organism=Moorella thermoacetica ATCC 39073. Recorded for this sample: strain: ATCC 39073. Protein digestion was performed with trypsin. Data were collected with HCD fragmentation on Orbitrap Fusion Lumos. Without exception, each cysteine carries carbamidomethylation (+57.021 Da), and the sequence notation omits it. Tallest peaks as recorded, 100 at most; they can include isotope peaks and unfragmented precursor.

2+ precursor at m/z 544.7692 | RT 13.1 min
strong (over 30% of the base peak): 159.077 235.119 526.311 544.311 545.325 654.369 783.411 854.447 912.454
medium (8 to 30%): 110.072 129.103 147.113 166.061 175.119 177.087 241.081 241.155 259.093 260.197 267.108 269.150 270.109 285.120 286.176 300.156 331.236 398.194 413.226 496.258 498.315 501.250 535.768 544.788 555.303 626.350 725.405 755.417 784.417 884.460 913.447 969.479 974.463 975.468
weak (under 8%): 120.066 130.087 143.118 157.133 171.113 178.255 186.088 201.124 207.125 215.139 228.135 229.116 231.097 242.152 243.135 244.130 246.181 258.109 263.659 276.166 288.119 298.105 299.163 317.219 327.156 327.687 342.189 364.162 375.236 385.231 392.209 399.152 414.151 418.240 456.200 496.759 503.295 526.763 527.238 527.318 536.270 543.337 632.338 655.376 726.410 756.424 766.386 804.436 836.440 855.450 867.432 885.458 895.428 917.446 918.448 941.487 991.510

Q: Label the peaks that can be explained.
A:
120.07: y1
177.09: y2
342.19: b3
413.23: b4
526.31: b5
263.66: b5^2
654.37: b6
327.69: b6^2
783.41: b7
392.21: b7^2
912.45: b8
969.48: b9
159.08: y2-H2O
288.12: y3-H2O
766.39: b7-NH3
895.43: b8-NH3
385.23: a4
498.32: a5
755.42: a7
884.46: a8
941.49: a9
535.77: precursor-H2O^2
527.32: b5 isotope
536.27: precursor-H2O^2 isotope
655.38: b6 isotope
756.42: a7 isotope
784.42: b7 isotope
885.46: a8 isotope

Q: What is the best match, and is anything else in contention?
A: RGQALQEEGT
Match confidence: almost certain